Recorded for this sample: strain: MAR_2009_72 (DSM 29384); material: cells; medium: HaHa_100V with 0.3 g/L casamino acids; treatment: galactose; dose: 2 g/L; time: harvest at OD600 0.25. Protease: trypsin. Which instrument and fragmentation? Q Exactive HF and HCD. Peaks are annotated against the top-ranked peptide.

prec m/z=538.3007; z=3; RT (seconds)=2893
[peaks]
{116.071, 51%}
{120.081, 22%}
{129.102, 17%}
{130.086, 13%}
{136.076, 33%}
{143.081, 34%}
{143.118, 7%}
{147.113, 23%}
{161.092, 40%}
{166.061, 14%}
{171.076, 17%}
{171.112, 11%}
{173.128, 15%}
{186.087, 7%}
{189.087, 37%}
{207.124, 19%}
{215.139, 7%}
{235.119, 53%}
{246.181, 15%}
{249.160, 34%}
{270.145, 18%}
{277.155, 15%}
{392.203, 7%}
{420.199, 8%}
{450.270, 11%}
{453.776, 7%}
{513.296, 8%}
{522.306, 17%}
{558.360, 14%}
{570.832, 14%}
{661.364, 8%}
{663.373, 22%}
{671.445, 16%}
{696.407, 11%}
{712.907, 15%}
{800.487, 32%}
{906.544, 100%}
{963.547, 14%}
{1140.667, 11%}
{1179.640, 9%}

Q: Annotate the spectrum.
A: y8 at 906.544; PH internal at 235.119; a2 at 161.092; b2 at 189.087; y1 at 147.113; y12 2+ at 663.373; imm(F) at 120.081; PH-CO internal at 207.124; b3-H2O at 270.145; y1-H2O at 129.102; y9 2+ at 522.306; b2-H2O at 171.076; y13 2+ at 712.907; y2 at 246.181; y10 2+ at 570.832; y1-NH3 at 130.086; y4 at 450.270; VA internal at 171.112; y6 at 696.407; ANPH internal at 420.199; VA-CO internal at 143.118; AN internal at 186.087; y8 2+ at 453.776

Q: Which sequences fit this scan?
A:
#1 STVANPHPLFVGFVK | 99%

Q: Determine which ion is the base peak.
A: At m/z 906.544 the ion is y8, which denotes the last 8 residues (PLFVGFVK), charge 1+.